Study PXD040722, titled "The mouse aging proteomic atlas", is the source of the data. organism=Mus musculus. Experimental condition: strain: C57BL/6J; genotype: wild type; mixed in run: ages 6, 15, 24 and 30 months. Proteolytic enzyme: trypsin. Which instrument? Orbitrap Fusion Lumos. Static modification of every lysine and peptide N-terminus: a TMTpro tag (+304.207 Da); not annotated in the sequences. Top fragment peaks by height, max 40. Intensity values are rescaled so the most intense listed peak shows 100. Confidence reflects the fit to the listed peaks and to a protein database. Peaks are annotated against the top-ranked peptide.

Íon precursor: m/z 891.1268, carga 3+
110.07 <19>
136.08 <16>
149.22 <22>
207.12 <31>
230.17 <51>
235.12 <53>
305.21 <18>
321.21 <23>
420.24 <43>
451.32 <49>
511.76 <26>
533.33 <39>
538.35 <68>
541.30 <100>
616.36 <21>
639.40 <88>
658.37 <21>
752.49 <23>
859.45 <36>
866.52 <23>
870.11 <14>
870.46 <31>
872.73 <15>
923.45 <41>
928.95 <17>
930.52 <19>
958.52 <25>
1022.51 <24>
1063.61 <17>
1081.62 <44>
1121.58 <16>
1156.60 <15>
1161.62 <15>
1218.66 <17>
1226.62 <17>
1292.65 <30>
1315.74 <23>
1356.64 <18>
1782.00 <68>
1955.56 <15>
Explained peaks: 451.32 y1+ +K | 538.35 y2+ +S | 639.40 y3+ +T | 752.49 y4+ +I | 866.52 y5+ +N | 1081.62 y7+ +SQ | 1315.74 y9+ +PH | 658.37 y9++ | 420.24 b1+ +D | 533.33 b2+ +L | 923.45 b5+ +M[Oxidation]EN | 1022.51 b6+ +V | 1356.64 b9+ +YGN | 1063.61 y7-H2O+ | 616.36 b3-CH4SO+ | 859.45 b5-CH4SO+ | 958.52 b6-CH4SO+ | 1121.58 b7-CH4SO+ | 1292.65 b9-CH4SO+ | 207.12 int PH-CO | 235.12 int PH | 110.07 imm. H | 136.08 imm. Y | 305.21 intact tag
First choice: DLM[Oxidation]ENVYGNPHSQNITSK
Match confidence: 0.99
Modified residues: oxidation on M3 | Molecular formula: C102[13C]14H185N27[15N]4O38S | Calculated monoisotopic mass: 2670.3569 Da | Precursor mass error: +0.6 ppm | Matched intensity: 63% | Cleavages seen: 11 of 17 | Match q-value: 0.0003 | Organism: Mus musculus | Observed mass: 2670.359 Da